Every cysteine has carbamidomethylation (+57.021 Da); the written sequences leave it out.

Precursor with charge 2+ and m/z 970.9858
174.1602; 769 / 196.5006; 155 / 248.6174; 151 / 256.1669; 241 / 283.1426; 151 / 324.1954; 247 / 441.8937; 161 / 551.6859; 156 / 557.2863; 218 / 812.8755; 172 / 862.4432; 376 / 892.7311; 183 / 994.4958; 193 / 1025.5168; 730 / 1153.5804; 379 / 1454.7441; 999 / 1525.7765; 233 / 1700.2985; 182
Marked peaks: 1025.5168 [y9]; 1153.5804 [y10 +Q]; 1454.7441 [y13 +TSI]; 1525.7765 [y14 +A]; 256.1669 [b3 +AAI]
Putative peptide: AAICATSIQYTIDDSLAK (90%)
Theoretical neutral mass: 1939.9561 Da
Error: +0.5 ppm
Intensity explained: 45%
Cleavages seen: 5 of 17
Protein: Nuclear Pore complex Protein (npp-3, Q21436)
Order not fixed by the main ion series: A1-I3, T6-I8, Y10-K18

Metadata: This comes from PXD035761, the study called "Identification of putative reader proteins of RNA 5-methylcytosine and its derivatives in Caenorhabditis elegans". The sample originates from Caenorhabditis elegans. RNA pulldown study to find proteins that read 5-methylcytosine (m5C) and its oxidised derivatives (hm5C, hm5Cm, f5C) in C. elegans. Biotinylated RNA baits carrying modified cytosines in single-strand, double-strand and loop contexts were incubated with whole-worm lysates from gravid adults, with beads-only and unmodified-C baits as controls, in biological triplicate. Sample details: material: whole worm lysate, RNA bait pulldown; time: gravid adult; medium: NGM plates with E. coli HB101. The proteins were cleaved with trypsin. Instrument | Q Exactive. Fragment m/z values are singly charged equivalents where a charge could be assigned, and as recorded otherwise.